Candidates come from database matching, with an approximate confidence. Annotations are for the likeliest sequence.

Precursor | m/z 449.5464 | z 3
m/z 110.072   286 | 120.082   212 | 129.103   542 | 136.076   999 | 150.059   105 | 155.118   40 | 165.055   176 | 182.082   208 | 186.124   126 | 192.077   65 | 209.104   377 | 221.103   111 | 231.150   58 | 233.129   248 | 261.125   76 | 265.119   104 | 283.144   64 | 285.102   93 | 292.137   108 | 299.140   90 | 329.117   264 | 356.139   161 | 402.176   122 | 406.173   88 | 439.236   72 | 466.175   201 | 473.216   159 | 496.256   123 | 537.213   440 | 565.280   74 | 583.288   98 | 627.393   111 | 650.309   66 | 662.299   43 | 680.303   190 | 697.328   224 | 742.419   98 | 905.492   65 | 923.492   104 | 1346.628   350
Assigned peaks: 182.08 y_1, 329.12 y_2, 466.18 y_3, 537.21 y_4, 439.24 b_3, 496.26 b_4, 583.29 b_5, 697.33 b_6, 265.12 y_2-CH4SO, 402.18 y_3-CH4SO, 473.22 y_4-CH4SO, 565.28 b_5-H2O, 283.14 b_5-H2O 2+, 680.30 b_6-NH3, 1346.63 p, 209.10 int(AH), 285.10 int(HM[Oxidation]), 356.14 int(AHM[Oxidation]), 406.17 int(FGSN), 110.07 H immonium, 120.08 F immonium, 136.08 Y immonium
Leading candidate: KYFGSNIAHM[Oxidation]Y
P(correct): 99%
Not ruled out: none
Formula: C62H87N15O17S; Error: +3.6 ppm; Matched intensity: 69%; Backbone bonds with an ion: 8 of 10; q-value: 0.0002; Protein's organism: Homo sapiens; Neutral mass: 1345.617 Da; Order taken from the database: K1-F3

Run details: Sample from Homo sapiens. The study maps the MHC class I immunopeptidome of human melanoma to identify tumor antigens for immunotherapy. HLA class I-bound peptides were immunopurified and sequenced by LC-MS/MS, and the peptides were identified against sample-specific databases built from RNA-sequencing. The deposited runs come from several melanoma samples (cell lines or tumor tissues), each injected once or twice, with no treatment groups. Conditions of this sample: extract: MHC class I immunoprecipitated peptides. No digest: the peptides were measured without adding a protease. The data come from orbitrap.